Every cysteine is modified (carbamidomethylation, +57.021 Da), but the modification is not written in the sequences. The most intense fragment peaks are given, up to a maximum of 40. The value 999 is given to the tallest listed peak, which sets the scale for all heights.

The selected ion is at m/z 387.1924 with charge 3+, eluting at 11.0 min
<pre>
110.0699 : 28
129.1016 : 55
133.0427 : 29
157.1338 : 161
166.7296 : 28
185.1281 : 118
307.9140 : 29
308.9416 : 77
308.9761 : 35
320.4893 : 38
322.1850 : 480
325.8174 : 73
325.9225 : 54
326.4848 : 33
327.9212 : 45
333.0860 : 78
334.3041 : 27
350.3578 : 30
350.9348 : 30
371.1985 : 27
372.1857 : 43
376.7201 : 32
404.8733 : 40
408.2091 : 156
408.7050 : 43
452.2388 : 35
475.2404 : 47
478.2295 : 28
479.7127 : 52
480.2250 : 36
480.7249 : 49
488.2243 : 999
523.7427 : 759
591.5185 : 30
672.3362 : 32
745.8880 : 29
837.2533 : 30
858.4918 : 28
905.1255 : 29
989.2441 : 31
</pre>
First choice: LACGDTRPNR (90%)
Molecular formula: C45H78N18O16S
Precursor mass error: -0.9 ppm
Matched intensity: 73%
Bond coverage: 4 of 9
Measured neutral mass: 1158.555 Da
Residues whose order the peaks leave open: G4-D5, T6-R10
Interpreted peaks: 133.0427 = C(cam) immonium | 157.1338 = a2 | 185.1281 = b2 | 322.1850 = y5(2+) | 325.8174 = y8(3+) | 333.0860 = int(CGD) | 408.2091 = y7(2+) | 479.7127 = y8-NH3(2+) | 488.2243 = y8(2+) | 523.7427 = y9(2+)

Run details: Sample conditions: run type: standard. The technique used to fragment the peptides was HCD. These are synthetic peptides, not a digest.